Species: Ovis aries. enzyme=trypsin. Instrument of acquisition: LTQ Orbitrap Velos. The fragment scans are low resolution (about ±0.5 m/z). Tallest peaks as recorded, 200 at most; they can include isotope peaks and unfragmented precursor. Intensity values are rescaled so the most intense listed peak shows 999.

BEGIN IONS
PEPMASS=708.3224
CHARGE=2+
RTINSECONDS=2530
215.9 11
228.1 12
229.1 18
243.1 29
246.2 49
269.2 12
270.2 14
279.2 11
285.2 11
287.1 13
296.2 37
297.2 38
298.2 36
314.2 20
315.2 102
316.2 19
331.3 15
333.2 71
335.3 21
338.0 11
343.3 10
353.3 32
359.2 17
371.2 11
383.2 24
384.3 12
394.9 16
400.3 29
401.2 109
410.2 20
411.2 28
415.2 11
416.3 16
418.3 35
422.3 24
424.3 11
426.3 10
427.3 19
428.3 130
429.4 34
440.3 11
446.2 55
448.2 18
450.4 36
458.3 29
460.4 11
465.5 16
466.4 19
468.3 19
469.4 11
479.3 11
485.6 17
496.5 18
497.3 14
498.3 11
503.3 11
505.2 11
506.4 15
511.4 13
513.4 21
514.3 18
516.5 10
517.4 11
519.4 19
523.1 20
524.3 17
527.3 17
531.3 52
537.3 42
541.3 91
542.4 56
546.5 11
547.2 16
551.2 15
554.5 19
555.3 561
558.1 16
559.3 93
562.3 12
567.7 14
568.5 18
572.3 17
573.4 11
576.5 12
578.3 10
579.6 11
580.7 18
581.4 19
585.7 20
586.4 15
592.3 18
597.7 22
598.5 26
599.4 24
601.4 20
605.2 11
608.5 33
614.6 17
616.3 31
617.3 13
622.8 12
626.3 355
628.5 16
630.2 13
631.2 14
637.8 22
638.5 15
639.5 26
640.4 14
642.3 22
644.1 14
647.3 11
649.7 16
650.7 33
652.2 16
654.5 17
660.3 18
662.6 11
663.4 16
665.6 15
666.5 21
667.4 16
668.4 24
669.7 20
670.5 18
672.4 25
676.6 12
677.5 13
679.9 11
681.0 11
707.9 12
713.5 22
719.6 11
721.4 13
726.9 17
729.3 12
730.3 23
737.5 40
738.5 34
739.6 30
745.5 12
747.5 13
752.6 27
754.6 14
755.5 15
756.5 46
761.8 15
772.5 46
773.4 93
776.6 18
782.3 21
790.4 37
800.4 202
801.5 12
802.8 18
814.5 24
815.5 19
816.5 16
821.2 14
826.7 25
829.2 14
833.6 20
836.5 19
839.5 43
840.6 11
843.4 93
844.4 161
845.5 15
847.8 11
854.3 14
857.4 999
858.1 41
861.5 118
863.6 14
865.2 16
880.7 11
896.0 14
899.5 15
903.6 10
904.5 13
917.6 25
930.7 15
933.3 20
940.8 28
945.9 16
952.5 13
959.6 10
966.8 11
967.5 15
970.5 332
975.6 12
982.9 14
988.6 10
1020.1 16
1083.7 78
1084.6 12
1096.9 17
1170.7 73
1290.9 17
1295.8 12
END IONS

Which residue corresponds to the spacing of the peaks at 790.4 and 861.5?
The spacing of 71.1 matches alanine (A), whose residue mass is 71.0.

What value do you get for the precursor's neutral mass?
From (m/z − 1.00728) × 2 we get 1414.630 Da.

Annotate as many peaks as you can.
243.1 -> y2+, 458.3 -> y4+, 555.3 -> y5+, 626.3 -> y6+, 800.4 -> y7+, 857.4 -> y8+, 970.5 -> y9+, 1083.7 -> y10+, 1170.7 -> y11+, 246.2 -> b2+, 333.2 -> b3+, 446.2 -> b4+, 559.3 -> b5+, 616.3 -> b6+, 790.4 -> b7+, 861.5 -> b8+, 353.3 -> y3-H2O+, 537.3 -> y5-H2O+, 782.3 -> y7-H2O+, 315.2 -> b3-H2O+, 428.3 -> b4-H2O+, 541.3 -> b5-H2O+, 773.4 -> b7-NH3+, 843.4 -> b8-H2O+, 844.4 -> b8-NH3+, 418.3 -> a4+, 531.3 -> a5+, 617.3 -> b6+ iso1, 801.5 -> y7+ iso1, 845.5 -> b8-NH3+ iso1, 1084.6 -> y10+ iso1

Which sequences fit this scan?
MNSLLGC[Propionamide]APSQHS
Estimated confidence: fairly high, 90%

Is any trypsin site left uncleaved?
Count: 0.

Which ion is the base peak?
That's y8+ at m/z 857.4, in other words the last 8 residues (GCAPSQHS), charge 1+.

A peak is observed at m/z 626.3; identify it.
You are looking at y6+ at m/z 626.3, which corresponds to the last 6 residues (APSQHS), charge 1+.

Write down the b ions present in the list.
b2, b3, b4, b5, b6, b7 and b8.